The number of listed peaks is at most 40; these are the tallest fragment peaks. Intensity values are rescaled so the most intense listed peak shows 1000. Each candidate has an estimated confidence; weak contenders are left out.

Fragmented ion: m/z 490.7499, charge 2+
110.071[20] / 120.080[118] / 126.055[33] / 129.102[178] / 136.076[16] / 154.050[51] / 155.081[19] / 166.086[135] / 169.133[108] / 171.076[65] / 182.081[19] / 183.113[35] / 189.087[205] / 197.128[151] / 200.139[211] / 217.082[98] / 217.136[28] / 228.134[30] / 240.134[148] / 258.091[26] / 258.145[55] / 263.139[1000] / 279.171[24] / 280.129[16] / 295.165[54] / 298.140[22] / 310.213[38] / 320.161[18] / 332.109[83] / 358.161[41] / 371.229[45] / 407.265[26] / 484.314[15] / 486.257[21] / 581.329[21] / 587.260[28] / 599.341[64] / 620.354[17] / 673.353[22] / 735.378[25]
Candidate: SEDIEKIF (high, 95%)
Formula: C44H69N9O16
Calculated mass: 979.4862 Da
Error: -1.0 ppm
Matched intensity: 24%
Peaks accounted for: a2 189.087; y1 166.086; Imm-F 120.080; b2 217.082; b3 332.109; internal IEK 371.229; internal EDI 358.161; y3 407.265; y2 279.171; internal DIEK 486.257; internal IEKI 484.314

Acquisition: The sample was obtained from Caenorhabditis elegans. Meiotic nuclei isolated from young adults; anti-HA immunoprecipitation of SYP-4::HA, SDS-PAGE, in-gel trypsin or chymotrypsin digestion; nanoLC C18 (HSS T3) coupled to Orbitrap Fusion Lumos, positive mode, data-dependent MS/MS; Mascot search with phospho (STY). Conditions of this sample: strain: syp-4::ha(ie29); gfp::cosa-1(meIs8); genotype: HA-tagged SYP-4, GFP-tagged COSA-1; material: meiotic nuclei from germline; time: young adult (48 hours after L1); medium: peptone-enriched nematode growth medium with E. coli OP50; treatment: bait: anti-HA antibody (SYP-4::HA); extract: anti-HA immunoprecipitation, in-gel digestion. The enzyme used for digestion was chymotrypsin.